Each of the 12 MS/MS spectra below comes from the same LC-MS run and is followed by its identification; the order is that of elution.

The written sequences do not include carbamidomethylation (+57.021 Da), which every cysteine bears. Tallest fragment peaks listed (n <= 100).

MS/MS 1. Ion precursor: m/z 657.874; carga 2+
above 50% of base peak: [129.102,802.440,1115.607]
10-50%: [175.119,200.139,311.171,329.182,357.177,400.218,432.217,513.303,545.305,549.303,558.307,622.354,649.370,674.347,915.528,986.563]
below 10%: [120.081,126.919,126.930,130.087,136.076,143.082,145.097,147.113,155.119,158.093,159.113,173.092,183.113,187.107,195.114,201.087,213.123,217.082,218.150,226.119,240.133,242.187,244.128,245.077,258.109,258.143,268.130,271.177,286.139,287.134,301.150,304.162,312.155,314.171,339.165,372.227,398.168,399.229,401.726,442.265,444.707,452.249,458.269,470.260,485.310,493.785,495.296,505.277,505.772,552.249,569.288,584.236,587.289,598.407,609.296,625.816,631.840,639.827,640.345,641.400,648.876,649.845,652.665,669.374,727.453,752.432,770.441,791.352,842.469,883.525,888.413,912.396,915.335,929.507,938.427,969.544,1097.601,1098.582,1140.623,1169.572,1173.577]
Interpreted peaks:
* 175.119 = y1
* 304.162 = y2
* 432.217 = y3
* 545.305 = y4
* 674.347 = y5
* 802.440 = y6
* 401.726 = y6++
* 915.528 = y7
* 458.269 = y7++
* 986.563 = y8
* 493.785 = y8++
* 1115.607 = y9
* 558.307 = y9++
* 622.354 = y10++
* 200.139 = b2
* 329.182 = b3
* 400.218 = b4
* 513.303 = b5
* 641.400 = b6
* 770.441 = b7
* 883.525 = b8
* 442.265 = b8++
* 1140.623 = b10
* 158.093 = y1-NH3
* 287.134 = y2-NH3
* 969.544 = y8-NH3
* 1097.601 = y9-H2O
* 1098.582 = y9-NH3
* 549.303 = y9-H2O++
* 183.113 = b2-NH3
* 311.171 = b3-H2O
* 312.155 = b3-NH3
* 495.296 = b5-H2O
* 752.432 = b7-H2O
* 372.227 = a4
* 485.310 = a5
* 173.092 = internal-EA-CO
* 201.087 = internal-EA
* 240.133 = internal-KE-H2O
* 242.187 = internal-LK
* 258.109 = internal-QE
* 258.143 = internal-KE
* 314.171 = internal-EAL
Assignment: AKEALKEIQER
How sure: very strong
Modifications: none
Elemental formula: C56H99N17O19
Calculated monoisotopic mass: 1313.7303 Da

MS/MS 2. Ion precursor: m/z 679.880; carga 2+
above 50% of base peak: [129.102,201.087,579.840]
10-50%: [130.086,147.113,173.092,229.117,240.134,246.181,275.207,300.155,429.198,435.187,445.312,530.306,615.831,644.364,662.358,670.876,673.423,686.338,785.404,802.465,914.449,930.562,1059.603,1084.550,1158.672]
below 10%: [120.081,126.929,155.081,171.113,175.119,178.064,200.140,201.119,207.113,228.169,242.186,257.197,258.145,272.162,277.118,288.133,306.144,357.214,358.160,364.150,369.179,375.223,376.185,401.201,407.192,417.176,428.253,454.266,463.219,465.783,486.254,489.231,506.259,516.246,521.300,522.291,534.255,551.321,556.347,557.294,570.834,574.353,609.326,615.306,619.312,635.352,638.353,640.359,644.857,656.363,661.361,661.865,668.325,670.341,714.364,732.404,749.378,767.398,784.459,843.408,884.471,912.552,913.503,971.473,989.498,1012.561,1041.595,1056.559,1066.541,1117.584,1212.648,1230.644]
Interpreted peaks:
* 147.113 = y1
* 275.207 = y2
* 445.312 = y4
* 574.353 = y5
* 673.423 = y6
* 802.465 = y7
* 930.562 = y8
* 465.783 = y8++
* 1059.603 = y9
* 530.306 = y9++
* 1158.672 = y10
* 579.840 = y10++
* 644.364 = y11++
* 201.087 = b2
* 300.155 = b3
* 429.198 = b4
* 557.294 = b5
* 686.338 = b6
* 785.404 = b7
* 914.449 = b8
* 971.473 = b9
* 1084.550 = b10
* 1212.648 = b11
* 129.102 = y1-H2O
* 130.086 = y1-NH3
* 257.197 = y2-H2O
* 556.347 = y5-H2O
* 784.459 = y7-H2O
* 912.552 = y8-H2O
* 1041.595 = y9-H2O
* 521.300 = y9-H2O++
* 570.834 = y10-H2O++
* 635.352 = y11-H2O++
* 668.325 = b6-H2O
* 767.398 = b7-H2O
* 1066.541 = b10-H2O
* 173.092 = a2
* 272.162 = a3
* 401.201 = a4
* 1056.559 = a10
* 670.876 = precursor-H2O++
* 171.113 = internal-GL
* 229.117 = internal-EV
* 240.134 = internal-EK-H2O
* 242.186 = internal-LK
* 258.145 = internal-EK
* 357.214 = internal-VEK
* 358.160 = internal-EVE
* 428.253 = internal-EGLK
* 486.254 = internal-EVEK
Assignment: AEVEKEVEGLKK
How sure: very strong
Modifications: none
Elemental formula: C59H103N15O21
Calculated monoisotopic mass: 1357.7453 Da

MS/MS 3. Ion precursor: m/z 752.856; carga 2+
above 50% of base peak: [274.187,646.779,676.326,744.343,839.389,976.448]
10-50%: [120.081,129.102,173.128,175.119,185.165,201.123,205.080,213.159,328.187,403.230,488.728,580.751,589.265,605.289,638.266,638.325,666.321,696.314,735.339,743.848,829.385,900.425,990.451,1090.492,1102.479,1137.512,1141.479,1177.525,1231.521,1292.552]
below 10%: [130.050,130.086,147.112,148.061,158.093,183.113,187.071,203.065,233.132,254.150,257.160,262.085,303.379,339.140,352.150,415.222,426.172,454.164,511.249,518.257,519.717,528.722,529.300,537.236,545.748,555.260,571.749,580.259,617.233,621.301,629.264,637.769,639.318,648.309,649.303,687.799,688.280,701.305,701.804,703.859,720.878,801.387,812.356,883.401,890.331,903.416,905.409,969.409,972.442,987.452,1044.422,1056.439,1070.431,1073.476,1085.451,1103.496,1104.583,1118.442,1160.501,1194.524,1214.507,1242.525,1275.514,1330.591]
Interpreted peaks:
* 175.119 = y1
* 274.187 = y2
* 403.230 = y3
* 518.257 = y4
* 605.289 = y5
* 676.326 = y6
* 839.389 = y7
* 976.448 = y8
* 488.728 = y8++
* 1090.492 = y9
* 545.748 = y9++
* 1177.525 = y10
* 589.265 = y10++
* 1292.552 = y11
* 646.779 = y11++
* 696.314 = y12++
* 213.159 = b2
* 328.187 = b3
* 415.222 = b4
* 666.321 = b6
* 829.385 = b7
* 900.425 = b8
* 987.452 = b9
* 1102.479 = b10
* 1231.521 = b11
* 1330.591 = b12
* 158.093 = y1-NH3
* 257.160 = y2-NH3
* 537.236 = y9-NH3++
* 1160.501 = y10-NH3
* 580.259 = y10-H2O++
* 580.751 = y10-NH3++
* 1275.514 = y11-NH3
* 637.769 = y11-H2O++
* 638.266 = y11-NH3++
* 687.799 = y12-NH3++
* 511.249 = b5-H2O
* 648.309 = b6-H2O
* 812.356 = b7-NH3
* 883.401 = b8-NH3
* 1085.451 = b10-NH3
* 1214.507 = b11-NH3
* 185.165 = a2
* 638.325 = a6
* 801.387 = a7
* 743.848 = precursor-H2O++
* 744.343 = precursor-NH3++
* 203.065 = internal-DS
* 339.140 = internal-SNH
* 454.164 = internal-DSNH
Assignment: LVDSNHYASDEVR
How sure: very strong
Modifications: none
Elemental formula: C63H97N19O24
Calculated monoisotopic mass: 1503.6954 Da

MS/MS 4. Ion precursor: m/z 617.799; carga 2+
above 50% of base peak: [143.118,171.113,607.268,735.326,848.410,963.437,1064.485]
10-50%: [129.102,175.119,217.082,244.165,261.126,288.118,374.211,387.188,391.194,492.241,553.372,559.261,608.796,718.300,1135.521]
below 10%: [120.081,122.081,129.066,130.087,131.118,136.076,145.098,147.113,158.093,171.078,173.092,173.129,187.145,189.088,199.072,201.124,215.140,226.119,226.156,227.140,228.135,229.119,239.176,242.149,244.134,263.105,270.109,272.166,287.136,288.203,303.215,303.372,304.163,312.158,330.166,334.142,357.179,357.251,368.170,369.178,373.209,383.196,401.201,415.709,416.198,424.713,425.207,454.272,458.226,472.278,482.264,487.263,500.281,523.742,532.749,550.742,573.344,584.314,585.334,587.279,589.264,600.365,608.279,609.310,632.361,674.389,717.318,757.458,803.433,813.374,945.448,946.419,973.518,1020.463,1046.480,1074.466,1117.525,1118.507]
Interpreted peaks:
* 175.119 = y1
* 304.163 = y2
* 391.194 = y3
* 492.241 = y4
* 607.268 = y5
* 735.326 = y6
* 368.170 = y6++
* 848.410 = y7
* 424.713 = y7++
* 963.437 = y8
* 1064.485 = y9
* 532.749 = y9++
* 1135.521 = y10
* 171.113 = b2
* 387.188 = b4
* 158.093 = y1-NH3
* 287.136 = y2-NH3
* 717.318 = y6-H2O
* 718.300 = y6-NH3
* 416.198 = y7-NH3++
* 946.419 = y8-NH3
* 1046.480 = y9-H2O
* 523.742 = y9-H2O++
* 559.261 = y10-H2O++
* 369.178 = b4-H2O
* 482.264 = b5-H2O
* 143.118 = a2
* 244.165 = a3
* 608.796 = precursor-H2O++
* 145.098 = internal-AT-CO
* 171.078 = internal-TS-H2O
* 173.092 = internal-AT
* 189.088 = internal-TS
* 199.072 = internal-TD-H2O
* 201.124 = internal-DL-CO
* 217.082 = internal-TD
* 229.119 = internal-DL
* 242.149 = internal-LQ
* 270.109 = internal-ATD-H2O
* 288.118 = internal-ATD
* 312.158 = internal-TDL-H2O
* 330.166 = internal-TDL
* 357.179 = internal-DLQ
* 401.201 = internal-ATDL
* 458.226 = internal-TDLQ
Assignment: VATDLQDTSER
How sure: very strong
Modifications: none
Elemental formula: C49H83N15O22
Calculated monoisotopic mass: 1233.5837 Da

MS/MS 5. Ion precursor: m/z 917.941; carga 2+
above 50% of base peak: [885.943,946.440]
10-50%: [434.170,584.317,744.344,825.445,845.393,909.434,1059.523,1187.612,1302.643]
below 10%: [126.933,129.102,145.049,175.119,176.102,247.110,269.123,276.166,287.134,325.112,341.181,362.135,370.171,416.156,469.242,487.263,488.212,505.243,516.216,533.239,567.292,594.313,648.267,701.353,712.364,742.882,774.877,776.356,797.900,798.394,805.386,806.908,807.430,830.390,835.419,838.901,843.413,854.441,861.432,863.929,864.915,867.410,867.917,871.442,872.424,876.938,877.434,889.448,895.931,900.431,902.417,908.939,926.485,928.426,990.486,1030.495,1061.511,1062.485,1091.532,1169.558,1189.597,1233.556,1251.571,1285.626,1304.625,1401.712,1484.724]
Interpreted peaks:
* 175.119 = y1
* 276.166 = y2
* 487.263 = y4
* 584.317 = y5
* 744.344 = y6
* 845.393 = y7
* 946.440 = y8
* 1059.523 = y9
* 1187.612 = y10
* 594.313 = y10++
* 1302.643 = y11
* 1401.712 = y12
* 701.353 = y12++
* 774.877 = y13++
* 838.901 = y14++
* 867.410 = y15++
* 287.134 = b3
* 434.170 = b4
* 533.239 = b5
* 648.267 = b6
* 776.356 = b7
* 889.448 = b8
* 990.486 = b9
* 1091.532 = b10
* 1251.571 = b11
* 567.292 = y5-NH3
* 928.426 = y8-H2O
* 1285.626 = y11-NH3
* 742.882 = y13-CH4SO++
* 806.908 = y14-CH4SO++
* 830.390 = y14-NH3++
* 835.419 = y15-CH4SO++
* 269.123 = b3-H2O
* 370.171 = b4-CH4SO
* 416.156 = b4-H2O
* 469.242 = b5-CH4SO
* 516.216 = b5-NH3
* 712.364 = b7-CH4SO
* 825.445 = b8-CH4SO
* 871.442 = b8-H2O
* 872.424 = b8-NH3
* 1233.556 = b11-H2O
* 505.243 = a5
* 885.943 = precursor-CH4SO++
* 908.939 = precursor-H2O++
* 909.434 = precursor-NH3++
* 247.110 = internal-M[+15.9949]V
* 362.135 = internal-M[+15.9949]VD
* 867.917 = y15++ isotope
Assignment: TGQM[+15.9949]VDKITTCPPNTR
How sure: very strong
Modifications: oxidation on M4
Elemental formula: C74H127N23O27S2
Calculated monoisotopic mass: 1833.8713 Da

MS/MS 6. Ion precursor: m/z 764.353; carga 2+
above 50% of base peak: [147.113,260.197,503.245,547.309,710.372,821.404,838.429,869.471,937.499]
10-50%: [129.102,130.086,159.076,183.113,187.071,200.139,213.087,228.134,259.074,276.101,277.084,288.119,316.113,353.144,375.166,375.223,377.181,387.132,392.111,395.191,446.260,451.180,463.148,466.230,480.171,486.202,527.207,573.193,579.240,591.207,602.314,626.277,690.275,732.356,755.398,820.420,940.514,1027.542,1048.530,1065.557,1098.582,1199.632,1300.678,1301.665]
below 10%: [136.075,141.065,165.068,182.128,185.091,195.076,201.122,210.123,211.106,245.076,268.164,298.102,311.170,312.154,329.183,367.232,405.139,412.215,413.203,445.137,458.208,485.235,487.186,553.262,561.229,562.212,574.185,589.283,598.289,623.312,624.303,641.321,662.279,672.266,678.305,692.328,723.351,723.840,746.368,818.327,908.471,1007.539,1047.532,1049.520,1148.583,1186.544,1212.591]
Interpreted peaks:
* 147.113 = y1
* 260.197 = y2
* 375.223 = y3
* 446.260 = y4
* 547.309 = y5
* 710.372 = y6
* 838.429 = y7
* 937.499 = y8
* 1065.557 = y9
* 1212.591 = y10
* 187.071 = b2
* 316.113 = b3
* 463.148 = b4
* 591.207 = b5
* 690.275 = b6
* 818.327 = b7
* 129.102 = y1-H2O
* 130.086 = y1-NH3
* 820.420 = y7-H2O
* 821.404 = y7-NH3
* 1048.530 = y9-NH3
* 598.289 = y10-NH3++
* 298.102 = b3-H2O
* 445.137 = b4-H2O
* 527.207 = b5-CH4SO
* 573.193 = b5-H2O
* 574.185 = b5-NH3
* 626.277 = b6-CH4SO
* 672.266 = b6-H2O
* 159.076 = a2
* 288.119 = a3
* 662.279 = a6
* 732.356 = precursor-CH4SO++
* 200.139 = internal-QV-CO
* 228.134 = internal-QV
* 245.076 = internal-DE
* 259.074 = internal-EM[+15.9949]-H2O
* 276.101 = internal-M[+15.9949]Q
* 277.084 = internal-EM[+15.9949]
* 375.166 = internal-M[+15.9949]QV
* 392.111 = internal-DEM[+15.9949]
* 451.180 = internal-YTAD
* 136.075 = imm. Y
Assignment: ADEM[+15.9949]QVQYTADIK
How sure: very strong
Modifications: oxidation on M4
Elemental formula: C64H102N16O25S
Calculated monoisotopic mass: 1526.6923 Da

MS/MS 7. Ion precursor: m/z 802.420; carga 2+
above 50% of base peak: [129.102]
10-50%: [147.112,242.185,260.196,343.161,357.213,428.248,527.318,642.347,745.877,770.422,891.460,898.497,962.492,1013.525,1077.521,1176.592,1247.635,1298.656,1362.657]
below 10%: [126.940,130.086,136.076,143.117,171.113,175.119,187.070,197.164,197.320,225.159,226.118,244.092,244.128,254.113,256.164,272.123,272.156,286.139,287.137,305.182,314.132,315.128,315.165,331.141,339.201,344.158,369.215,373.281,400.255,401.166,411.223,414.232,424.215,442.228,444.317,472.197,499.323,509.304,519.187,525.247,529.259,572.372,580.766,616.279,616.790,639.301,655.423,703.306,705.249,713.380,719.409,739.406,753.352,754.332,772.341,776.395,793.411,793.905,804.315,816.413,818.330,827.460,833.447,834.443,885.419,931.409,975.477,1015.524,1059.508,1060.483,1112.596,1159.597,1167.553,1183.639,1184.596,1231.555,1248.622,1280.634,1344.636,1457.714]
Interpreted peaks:
* 147.112 = y1
* 260.196 = y2
* 373.281 = y3
* 444.317 = y4
* 572.372 = y5
* 719.409 = y6
* 834.443 = y7
* 891.460 = y8
* 962.492 = y9
* 1077.521 = y10
* 1176.592 = y11
* 1247.635 = y12
* 1362.657 = y13
* 745.877 = y14++
* 242.185 = b2
* 357.213 = b3
* 428.248 = b4
* 527.318 = b5
* 642.347 = b6
* 713.380 = b7
* 885.419 = b9
* 580.766 = b11++
* 1231.555 = b12
* 616.279 = b12++
* 1344.636 = b13
* 1457.714 = b14
* 129.102 = y1-H2O
* 130.086 = y1-NH3
* 816.413 = y7-H2O
* 827.460 = y8-CH4SO
* 898.497 = y9-CH4SO
* 1013.525 = y10-CH4SO
* 1059.508 = y10-H2O
* 1060.483 = y10-NH3
* 1112.596 = y11-CH4SO
* 1298.656 = y13-CH4SO
* 225.159 = b2-NH3
* 339.201 = b3-H2O
* 411.223 = b4-NH3
* 509.304 = b5-H2O
* 1167.553 = b12-CH4SO
* 400.255 = a4
* 499.323 = a5
* 770.422 = precursor-CH4SO++
* 793.411 = precursor-H2O++
* 793.905 = precursor-NH3++
* 143.117 = internal-AV-CO
* 171.113 = internal-AV
* 187.070 = internal-DA
* 244.092 = internal-DAG
* 244.128 = internal-KD
* 286.139 = internal-DAV
* 315.165 = internal-KDA
* 343.161 = internal-VDAG
* 401.166 = internal-DAVD
* 414.232 = internal-KDAV
Assignment: LKDAVDAGDM[+15.9949]QAILK
How sure: very strong
Modifications: oxidation on M10
Elemental formula: C68H118N18O24S
Calculated monoisotopic mass: 1602.8287 Da

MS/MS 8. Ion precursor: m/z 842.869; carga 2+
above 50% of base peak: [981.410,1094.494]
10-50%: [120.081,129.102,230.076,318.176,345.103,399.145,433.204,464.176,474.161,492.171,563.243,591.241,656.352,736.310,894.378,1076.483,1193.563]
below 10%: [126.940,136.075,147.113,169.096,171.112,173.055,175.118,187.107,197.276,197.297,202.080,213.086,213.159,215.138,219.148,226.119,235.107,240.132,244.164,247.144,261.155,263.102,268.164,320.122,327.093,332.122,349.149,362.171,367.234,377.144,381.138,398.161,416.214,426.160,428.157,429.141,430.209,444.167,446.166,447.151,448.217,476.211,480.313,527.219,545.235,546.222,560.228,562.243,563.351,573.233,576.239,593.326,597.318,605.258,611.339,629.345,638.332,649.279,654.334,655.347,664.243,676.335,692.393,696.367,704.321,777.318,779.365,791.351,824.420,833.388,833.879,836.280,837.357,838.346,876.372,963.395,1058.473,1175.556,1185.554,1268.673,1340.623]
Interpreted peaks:
* 147.113 = y1
* 261.155 = y2
* 318.176 = y3
* 433.204 = y4
* 562.243 = y5
* 649.279 = y6
* 736.310 = y7
* 837.357 = y8
* 894.378 = y9
* 981.410 = y10
* 1094.494 = y11
* 1193.563 = y12
* 1340.623 = y13
* 173.055 = b2
* 230.076 = b3
* 345.103 = b4
* 492.171 = b5
* 591.241 = b6
* 704.321 = b7
* 791.351 = b8
* 129.102 = y1-H2O
* 876.372 = y9-H2O
* 963.395 = y10-H2O
* 1076.483 = y11-H2O
* 1175.556 = y12-H2O
* 327.093 = b4-H2O
* 474.161 = b5-H2O
* 573.233 = b6-H2O
* 202.080 = a3
* 464.176 = a5
* 563.243 = a6
* 213.159 = internal-VI
* 219.148 = internal-FV-CO
* 235.107 = internal-DF-CO
* 247.144 = internal-FV
* 263.102 = internal-DF
* 320.122 = internal-GDF
* 362.171 = internal-DFV
* 377.144 = internal-GGDF
* 120.081 = imm. F
Assignment: DGGDFVISGTSSEDGNK
How sure: very strong
Modifications: none
Elemental formula: C68H105N19O31
Calculated monoisotopic mass: 1683.7224 Da

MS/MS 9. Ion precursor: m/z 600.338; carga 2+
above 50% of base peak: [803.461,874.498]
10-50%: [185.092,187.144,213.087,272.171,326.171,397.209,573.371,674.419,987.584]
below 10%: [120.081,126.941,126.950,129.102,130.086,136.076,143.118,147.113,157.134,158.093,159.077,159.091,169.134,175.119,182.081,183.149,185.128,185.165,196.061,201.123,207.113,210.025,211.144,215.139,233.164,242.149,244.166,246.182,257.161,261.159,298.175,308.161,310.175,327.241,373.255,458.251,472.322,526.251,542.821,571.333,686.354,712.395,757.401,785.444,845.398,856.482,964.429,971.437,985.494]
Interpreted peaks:
* 175.119 = y1
* 373.255 = y3
* 472.322 = y4
* 573.371 = y5
* 674.419 = y6
* 803.461 = y7
* 874.498 = y8
* 987.584 = y9
* 542.821 = y10++
* 213.087 = b2
* 326.171 = b3
* 397.209 = b4
* 526.251 = b5
* 158.093 = y1-NH3
* 257.161 = y2-NH3
* 785.444 = y7-H2O
* 856.482 = y8-H2O
* 308.161 = b3-H2O
* 185.092 = a2
* 298.175 = a3
* 157.134 = internal-IA-CO
* 183.149 = internal-PI-CO
* 185.128 = internal-IA
* 201.123 = internal-TV
* 211.144 = internal-PI
Assignment: DPIAETTVVVR
How sure: very strong
Modifications: none
Elemental formula: C52H90N14O18
Calculated monoisotopic mass: 1198.6558 Da

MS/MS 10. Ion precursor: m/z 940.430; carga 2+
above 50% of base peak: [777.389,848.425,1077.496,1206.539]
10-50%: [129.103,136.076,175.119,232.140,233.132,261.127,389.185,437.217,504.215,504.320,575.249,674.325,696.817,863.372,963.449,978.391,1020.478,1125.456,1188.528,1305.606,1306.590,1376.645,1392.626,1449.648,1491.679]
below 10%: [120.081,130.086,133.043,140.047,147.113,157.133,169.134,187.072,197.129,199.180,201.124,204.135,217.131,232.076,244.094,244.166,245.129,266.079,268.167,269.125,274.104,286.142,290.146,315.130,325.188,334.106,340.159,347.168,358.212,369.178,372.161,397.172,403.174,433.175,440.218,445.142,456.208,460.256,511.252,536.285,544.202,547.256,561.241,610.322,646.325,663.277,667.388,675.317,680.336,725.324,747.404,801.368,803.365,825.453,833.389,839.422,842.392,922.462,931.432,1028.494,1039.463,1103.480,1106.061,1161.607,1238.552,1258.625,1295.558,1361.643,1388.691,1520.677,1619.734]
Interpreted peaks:
* 175.119 = y1
* 290.146 = y2
* 437.217 = y3
* 536.285 = y4
* 680.336 = y6
* 777.389 = y7
* 848.425 = y8
* 963.449 = y9
* 1020.478 = y10
* 1077.496 = y11
* 1206.539 = y12
* 1305.606 = y13
* 1376.645 = y14
* 1491.679 = y15
* 1619.734 = y16
* 261.127 = b2
* 389.185 = b3
* 504.215 = b4
* 575.249 = b5
* 674.325 = b6
* 803.365 = b7
* 1103.480 = b11
* 1188.528 = y12-H2O
* 801.368 = y16-H2O++
* 197.129 = b2-CH4SO
* 325.188 = b3-CH4SO
* 372.161 = b3-NH3
* 440.218 = b4-CH4SO
* 511.252 = b5-CH4SO
* 610.322 = b6-CH4SO
* 1039.463 = b11-CH4SO
* 233.132 = a2
* 547.256 = a5
* 646.325 = a6
* 931.432 = precursor-H2O++
* 187.072 = internal-DA
* 244.094 = internal-QD
* 286.142 = internal-DAV
* 315.130 = internal-QDA
* 120.081 = imm. F
Assignment: M[+15.9949]LQDAVEGGDAPGSVFDR
How sure: very strong
Modifications: oxidation on M1
Elemental formula: C78H122N22O30S
Calculated monoisotopic mass: 1878.8418 Da

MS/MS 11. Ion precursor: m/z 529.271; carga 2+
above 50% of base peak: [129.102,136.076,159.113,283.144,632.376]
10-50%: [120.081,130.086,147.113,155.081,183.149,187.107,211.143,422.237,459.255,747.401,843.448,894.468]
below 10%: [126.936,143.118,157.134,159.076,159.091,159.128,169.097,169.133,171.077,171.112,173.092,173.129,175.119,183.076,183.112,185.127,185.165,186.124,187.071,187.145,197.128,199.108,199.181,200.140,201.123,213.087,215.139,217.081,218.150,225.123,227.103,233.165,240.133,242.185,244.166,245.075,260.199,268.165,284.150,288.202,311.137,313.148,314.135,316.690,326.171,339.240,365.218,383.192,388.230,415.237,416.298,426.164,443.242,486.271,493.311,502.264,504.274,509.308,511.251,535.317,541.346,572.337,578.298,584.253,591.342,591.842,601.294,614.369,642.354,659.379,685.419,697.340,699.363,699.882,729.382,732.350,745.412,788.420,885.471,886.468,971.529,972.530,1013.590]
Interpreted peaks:
* 147.113 = y1
* 218.150 = y2
* 365.218 = y3
* 422.237 = y4
* 535.317 = y5
* 268.165 = y5++
* 632.376 = y6
* 316.690 = y6++
* 747.401 = y7
* 894.468 = y8
* 311.137 = b2
* 426.164 = b3
* 129.102 = y1-H2O
* 130.086 = y1-NH3
* 200.140 = y2-H2O
* 201.123 = y2-NH3
* 729.382 = y7-H2O
* 283.144 = a2
* 143.118 = internal-LG-CO
* 171.112 = internal-LG
* 183.149 = internal-PL-CO
* 211.143 = internal-PL
* 213.087 = internal-DP
* 326.171 = internal-DPL
* 383.192 = internal-DPLG
* 486.271 = internal-PLGFA
* 120.081 = imm. F
* 136.076 = imm. Y
Assignment: YFDPLGFAK
How sure: very strong
Modifications: none
Elemental formula: C53H72N10O13
Calculated monoisotopic mass: 1056.5280 Da

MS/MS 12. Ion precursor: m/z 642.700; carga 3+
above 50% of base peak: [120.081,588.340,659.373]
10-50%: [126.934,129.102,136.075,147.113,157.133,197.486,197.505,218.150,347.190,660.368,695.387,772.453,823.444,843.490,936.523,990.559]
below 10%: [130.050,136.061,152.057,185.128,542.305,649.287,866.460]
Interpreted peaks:
* 147.113 = y1
* 218.150 = y2
* 347.190 = y3
* 588.340 = y6
* 659.373 = y7
* 772.453 = y8
* 843.490 = y9
* 990.559 = y10
* 695.387 = b7
* 823.444 = b8
* 936.523 = b9
* 129.102 = y1-H2O
* 157.133 = internal-AL-CO
* 185.128 = internal-AL
* 120.081 = imm. F
Assignment: VPAAGWLQIFALAGAIEAK
How sure: very strong
Modifications: none
Elemental formula: C92H144N22O23
Calculated monoisotopic mass: 1925.0775 Da

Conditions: The digesting enzyme was trypsin. The method of fragmentation was HCD.